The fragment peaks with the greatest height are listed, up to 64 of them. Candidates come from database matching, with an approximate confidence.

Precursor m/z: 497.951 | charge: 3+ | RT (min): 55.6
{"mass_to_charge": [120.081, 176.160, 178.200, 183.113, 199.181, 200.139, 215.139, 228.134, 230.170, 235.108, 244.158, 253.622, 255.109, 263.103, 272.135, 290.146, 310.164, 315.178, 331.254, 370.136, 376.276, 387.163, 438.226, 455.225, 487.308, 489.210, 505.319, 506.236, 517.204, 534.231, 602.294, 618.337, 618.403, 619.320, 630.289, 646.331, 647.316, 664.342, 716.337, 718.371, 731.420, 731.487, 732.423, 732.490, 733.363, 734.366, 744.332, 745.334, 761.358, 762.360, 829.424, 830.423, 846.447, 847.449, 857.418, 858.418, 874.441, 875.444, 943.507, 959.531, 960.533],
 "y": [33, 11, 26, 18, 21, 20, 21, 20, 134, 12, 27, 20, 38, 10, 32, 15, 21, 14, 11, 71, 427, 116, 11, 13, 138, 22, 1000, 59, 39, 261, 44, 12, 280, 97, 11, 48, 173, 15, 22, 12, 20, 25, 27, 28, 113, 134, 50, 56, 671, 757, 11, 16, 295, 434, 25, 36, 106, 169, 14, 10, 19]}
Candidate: DRDFLNLLEK[+229.1629]
Conf.: very strong
Chemical formula: C64[13C]4H111N16[15N]O20 | Calculated monoisotopic mass: 1490.8296 Da | Intensity explained: 67% | Bond coverage: 8 of 9 | Source protein: Cytochrome P450 2C54 (Cyp2c54, Q6XVG2) | Residues: 191-200 | Observed mass: 1490.831 Da | Residues whose order the peaks leave open: D1-R2
What each peak is:
* 376.28 = y1
* 505.32 = y2
* 618.40 = y3
* 731.49 = y4
* 272.14 = b2
* 387.16 = b3
* 534.23 = b4
* 647.32 = b5
* 761.36 = b6
* 874.44 = b7
* 487.31 = y2-H2O
* 244.16 = y2-H2O 2+
* 255.11 = b2-NH3
* 370.14 = b3-NH3
* 517.20 = b4-NH3
* 630.29 = b5-NH3
* 744.33 = b6-NH3
* 857.42 = b7-NH3
* 506.24 = a4
* 619.32 = a5
* 733.36 = a6
* 846.45 = a7
* 200.14 = internal-LN-CO
* 228.13 = internal-LN
* 235.11 = internal-DF-CO
* 263.10 = internal-DF
* 120.08 = imm F
* 230.17 = whole tag

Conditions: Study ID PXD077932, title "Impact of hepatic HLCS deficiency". Species: Mus musculus. Sample details: run type: fraction series; material: liver; genotype: Hlcs floxed; time: 24 h fasted; tmt mix: eGFP-injected control and iCre-injected Hlcs liver knockout; fraction: 2. The protease used was trypsin. Instrument = Orbitrap Fusion Lumos; fragmentation = HCD.